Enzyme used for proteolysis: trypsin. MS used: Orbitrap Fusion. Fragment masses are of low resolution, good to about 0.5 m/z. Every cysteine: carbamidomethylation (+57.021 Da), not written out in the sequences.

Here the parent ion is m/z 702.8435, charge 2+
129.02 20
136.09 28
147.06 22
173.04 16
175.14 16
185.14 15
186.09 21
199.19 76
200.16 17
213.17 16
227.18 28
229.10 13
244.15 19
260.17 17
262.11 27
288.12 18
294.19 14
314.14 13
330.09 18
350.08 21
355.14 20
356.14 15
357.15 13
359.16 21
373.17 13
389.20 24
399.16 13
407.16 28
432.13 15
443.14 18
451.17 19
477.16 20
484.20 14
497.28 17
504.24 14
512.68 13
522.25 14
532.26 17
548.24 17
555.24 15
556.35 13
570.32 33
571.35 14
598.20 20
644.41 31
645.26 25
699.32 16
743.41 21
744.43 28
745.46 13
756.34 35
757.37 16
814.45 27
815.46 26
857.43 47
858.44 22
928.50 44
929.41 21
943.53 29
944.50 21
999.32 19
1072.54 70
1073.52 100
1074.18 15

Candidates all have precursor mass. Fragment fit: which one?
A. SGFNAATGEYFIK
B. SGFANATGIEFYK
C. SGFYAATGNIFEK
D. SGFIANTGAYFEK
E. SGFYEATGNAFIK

Candidate A. How many b and y ions match? 11 for A, 8 for B, 1 for C, 3 for D and 4 for E.

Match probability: 99%
Annotation:
* 136.09 = imm(Y)
* 147.06 = y(1)
* 260.17 = y(2)
* 389.20 = y(3)-18 or b(4)-17
* 407.16 = y(3)
* 477.16 = b(5)
* 548.24 = b(6)
* 570.32 = y(4)
* 571.35 = y(4) iso1
* 699.32 = y(5)
* 756.34 = y(6)
* 757.37 = y(6) iso1
* 857.43 = y(7)
* 858.44 = y(7) iso1
* 928.50 = y(8)
* 929.41 = y(8) iso1